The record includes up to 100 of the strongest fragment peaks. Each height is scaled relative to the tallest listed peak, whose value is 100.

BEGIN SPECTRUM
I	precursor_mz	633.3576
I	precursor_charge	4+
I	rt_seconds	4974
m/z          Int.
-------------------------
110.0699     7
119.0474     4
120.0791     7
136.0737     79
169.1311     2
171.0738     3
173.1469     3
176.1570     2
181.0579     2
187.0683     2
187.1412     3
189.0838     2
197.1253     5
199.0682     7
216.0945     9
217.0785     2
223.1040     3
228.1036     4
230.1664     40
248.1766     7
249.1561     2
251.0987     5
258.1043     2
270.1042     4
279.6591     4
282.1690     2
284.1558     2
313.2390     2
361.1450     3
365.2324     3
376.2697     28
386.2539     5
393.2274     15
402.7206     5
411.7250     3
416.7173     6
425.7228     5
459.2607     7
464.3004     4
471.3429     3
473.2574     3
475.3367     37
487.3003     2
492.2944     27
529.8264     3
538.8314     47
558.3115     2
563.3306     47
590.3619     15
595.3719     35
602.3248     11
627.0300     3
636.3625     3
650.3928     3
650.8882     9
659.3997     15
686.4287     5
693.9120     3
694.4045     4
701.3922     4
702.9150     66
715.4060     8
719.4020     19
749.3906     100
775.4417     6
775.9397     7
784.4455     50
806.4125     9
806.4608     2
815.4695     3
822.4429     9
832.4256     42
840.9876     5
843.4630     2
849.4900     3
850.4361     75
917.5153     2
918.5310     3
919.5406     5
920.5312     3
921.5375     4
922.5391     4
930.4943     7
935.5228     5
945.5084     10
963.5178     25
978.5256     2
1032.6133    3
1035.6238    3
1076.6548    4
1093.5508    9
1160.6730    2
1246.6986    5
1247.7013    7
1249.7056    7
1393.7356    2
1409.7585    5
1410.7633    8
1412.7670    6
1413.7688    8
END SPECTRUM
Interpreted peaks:
749.3906	b5+
136.0737	immonium Y
850.4361	b6+
702.9150	y8++
784.4455	y9++
538.8314	y5++
563.3306	b3+
832.4256	b6-H2O+
230.1664	cleaved tag
475.3367	y2+
595.3719	y6++
376.2697	y1+
492.2944	b2+
963.5178	b7+
719.4020	y4+
393.2274	b1+
590.3619	y3+
659.3997	y7++
602.3248	int K[TMT6plex]ED
945.5084	b7-H2O+
822.4429	a6+
650.8882	y7-NH3++
216.0945	int SQ
715.4060	int IK[TMT6plex]ED
199.0682	int DT-H2O
775.9397	y9-NH3++
775.4417	y9-H2O++
686.4287	int SQIK[TMT6plex]
251.0987	int YS
840.9876	y10++
935.5228	a7+
464.3004	a2+
694.4045	y8-NH3++
1076.6548	y5+
701.3922	y4-H2O+
365.2324	a1+
650.3928	y7-H2O++
223.1040	int YS-CO
693.9120	y8-H2O++
529.8264	y5-H2O++
471.3429	int IK[TMT6plex]
187.0683	int AD
258.1043	int AAD
487.3003	int K[TMT6plex]E
217.0785	int DT
189.0838	int DT-CO
Peptide matches:
#1 [TMT6plex]-YVAADTLYSQIK[TMT6plex]EDVK[TMT6plex] (confidence 0.99)
Elemental formula: C107[13C]12H191N22[15N]3O34; Monoisotopic mass: 2529.4299 Da; Backbone bonds with an ion: 14 of 15; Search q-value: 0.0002; Measured neutral mass: 2529.401 Da; Stretches of unproven order: A4-D5

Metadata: Organism: Mus musculus. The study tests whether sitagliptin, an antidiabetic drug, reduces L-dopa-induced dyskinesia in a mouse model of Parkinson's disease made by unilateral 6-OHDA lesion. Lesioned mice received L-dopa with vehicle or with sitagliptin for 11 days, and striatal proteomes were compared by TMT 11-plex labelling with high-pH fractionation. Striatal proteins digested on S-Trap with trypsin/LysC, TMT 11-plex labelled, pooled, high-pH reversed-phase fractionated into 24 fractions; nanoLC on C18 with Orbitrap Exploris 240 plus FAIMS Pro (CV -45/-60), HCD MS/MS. Sample details: run type: fraction series; material: striatum; mixed conditions: vehicle + L-dopa and sitagliptin + L-dopa; fraction: fraction 07. The digesting enzyme was trypsin. Note that the data were acquired on Orbitrap Exploris 240 with HCD fragmentation.